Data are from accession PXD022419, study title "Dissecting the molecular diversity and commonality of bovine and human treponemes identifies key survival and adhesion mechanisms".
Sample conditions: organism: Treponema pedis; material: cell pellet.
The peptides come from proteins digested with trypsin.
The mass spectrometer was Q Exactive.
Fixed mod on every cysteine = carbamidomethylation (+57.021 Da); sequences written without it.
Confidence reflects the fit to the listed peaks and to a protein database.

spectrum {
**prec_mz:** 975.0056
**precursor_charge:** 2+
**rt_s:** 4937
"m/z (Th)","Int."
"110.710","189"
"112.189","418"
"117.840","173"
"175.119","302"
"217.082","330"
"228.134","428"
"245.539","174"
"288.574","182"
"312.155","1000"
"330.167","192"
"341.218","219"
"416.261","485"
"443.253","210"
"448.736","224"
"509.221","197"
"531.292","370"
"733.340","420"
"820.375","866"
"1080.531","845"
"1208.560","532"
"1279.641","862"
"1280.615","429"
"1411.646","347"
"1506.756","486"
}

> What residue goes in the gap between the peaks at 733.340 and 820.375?
Gap of 87.035 observed, consistent with residue mass 87.032 for serine (S).

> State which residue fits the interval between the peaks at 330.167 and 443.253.
The interval measures 113.086 and matches leucine or isoleucine (L/I), residue mass 113.084.

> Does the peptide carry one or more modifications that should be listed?
No modification to report.

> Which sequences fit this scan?
1. DTLLNLAQFLSSDDLAGR (99%)

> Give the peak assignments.
y1 at 175.119, y4 at 416.261, y5 at 531.292, y7 at 733.340, y8 at 820.375, y10 at 1080.531, y12 at 1279.641, y14 at 1506.756, b2 at 217.082, b3 at 330.167, b4 at 443.253, b3-H2O at 312.155, internal LN at 228.134, internal LLN at 341.218

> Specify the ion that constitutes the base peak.
Ion: b3-H2O. m/z: 312.155. Corresponds to the first 3 residues (DTL), charge 1+ after loss of water.

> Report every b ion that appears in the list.
b2, b3 and b4.

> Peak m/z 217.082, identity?
m/z 217.082 is identified as b2, representing the first 2 residues (DT), charge 1+.

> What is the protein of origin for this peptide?
Flagellar motor protein MotB (motB, S5ZKM7, Treponema pedis), residues 139 to 156.